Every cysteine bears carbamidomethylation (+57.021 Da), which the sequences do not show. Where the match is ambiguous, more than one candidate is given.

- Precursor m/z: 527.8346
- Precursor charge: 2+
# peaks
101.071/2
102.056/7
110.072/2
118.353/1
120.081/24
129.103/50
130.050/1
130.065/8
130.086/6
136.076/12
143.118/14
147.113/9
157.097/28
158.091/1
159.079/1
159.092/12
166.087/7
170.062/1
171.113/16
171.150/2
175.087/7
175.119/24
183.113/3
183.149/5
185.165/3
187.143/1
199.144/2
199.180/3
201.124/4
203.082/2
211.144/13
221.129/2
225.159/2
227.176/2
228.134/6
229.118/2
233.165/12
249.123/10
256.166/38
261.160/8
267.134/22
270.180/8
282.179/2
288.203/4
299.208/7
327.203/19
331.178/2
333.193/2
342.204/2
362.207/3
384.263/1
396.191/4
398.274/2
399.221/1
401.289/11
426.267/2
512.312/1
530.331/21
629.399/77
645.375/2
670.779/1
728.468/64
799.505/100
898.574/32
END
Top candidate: GVVAVVELLR
Probability: 0.99
Next best: none in contention
Modifications: none
Molecular formula: C48H87N13O13
Calculated mass: 1053.6546 Da
Share of listed intensity explained: 73%
Taxon: Trypanosoma brucei
Observed mass: 1053.655 Da
Peak annotations: 102.056 [immonium E], 129.103 [a2], 143.118 [int. VA-CO], 157.097 [b2], 158.091 [y1-NH3], 171.113 [int. VA], 171.150 [int. VV-CO], 175.119 [y1], 199.144 [int. VV], 199.180 [int. LL-CO], 201.124 [int. VE-CO], 227.176 [int. LL], 229.118 [int. VE], 256.166 [b3], 270.180 [int. VVA], 288.203 [y2], 299.208 [a4], 327.203 [b4], 342.204 [int. VEL], 384.263 [y3-NH3], 398.274 [a5], 399.221 [int. AVVE], 401.289 [y3], 426.267 [b5], 530.331 [y4], 629.399 [y5], 728.468 [y6], 799.505 [y7], 898.574 [y8]

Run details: The sample was obtained from Trypanosoma brucei. Sample details: material: cells; time: bloodstream form. Digestion was done with trypsin. MS used: Q Exactive. Multiply charged fragments may be listed at their singly charged m/z, since the data were charge-deconvoluted.